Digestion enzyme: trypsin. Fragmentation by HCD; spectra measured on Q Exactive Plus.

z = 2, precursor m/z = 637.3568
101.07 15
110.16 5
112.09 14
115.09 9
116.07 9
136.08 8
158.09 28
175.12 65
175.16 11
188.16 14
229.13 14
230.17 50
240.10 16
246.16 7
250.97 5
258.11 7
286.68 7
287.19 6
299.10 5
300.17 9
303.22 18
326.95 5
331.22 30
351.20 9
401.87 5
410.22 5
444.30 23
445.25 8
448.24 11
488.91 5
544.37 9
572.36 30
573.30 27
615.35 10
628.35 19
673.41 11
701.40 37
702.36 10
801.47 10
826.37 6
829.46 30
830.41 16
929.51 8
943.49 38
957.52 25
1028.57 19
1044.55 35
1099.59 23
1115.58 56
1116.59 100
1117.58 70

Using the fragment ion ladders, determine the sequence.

The precursor ion at m/z 637.3568 carries charge 2+, so its neutral mass is 1272.699 Da.

Take water plus a proton (19.018) as the start and read the y series from the C-terminus:
y1 175.12: +156.10 = R
y2 246.16: +71.04 = A
y4 445.25: +199.09 = tentatively A + Q, order unknown
y5 573.30: +128.05 = Q
y6 702.36: +129.06 = E
y7 830.41: +128.05 = Q
y8 943.49: +113.08 = L/I
Interval from the last y ion to the full peptide (MH+): 330.22 = T with the terminal +229.16

b ladder, starting at 1.007 for a proton, read from the N-terminus:
b1 331.22: +330.21 = T with the terminal +229.16
b2 444.30: +113.08 = L/I
b3 572.36: +128.06 = Q
b4 701.40: +129.04 = E
b5 829.46: +128.06 = Q
b6 957.52: +128.06 = Q
b7 1028.57: +71.05 = A
MH+ minus water minus the last b ion: 227.13 = tentatively A + R, or L/I + N, or Q + V, order unknown

[TMT6plex]-TLQEQQAAR is the matched peptide, and its calculated mass is 1272.699 Da. These steps cannot tell L from I.

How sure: 99%
Fragment matches:
101.07: imm(Q)
112.09: imm(R-NH3)
158.09: y1-NH3
175.12: y1
229.13: y2-NH3
230.17: intact tag
240.10: internal-QE-H2O
246.16: y2
258.11: internal-QE
300.17: y3-NH3
303.22: a1
331.22: b1
444.30: b2
445.25: y4
544.37: a3
572.36: b3
573.30: y5
628.35: prec-H2O²⁺
673.41: a4
701.40: b4
702.36: y6
801.47: a5
829.46: b5
830.41: y7
943.49: y8
957.52: b6
1028.57: b7
1099.59: b8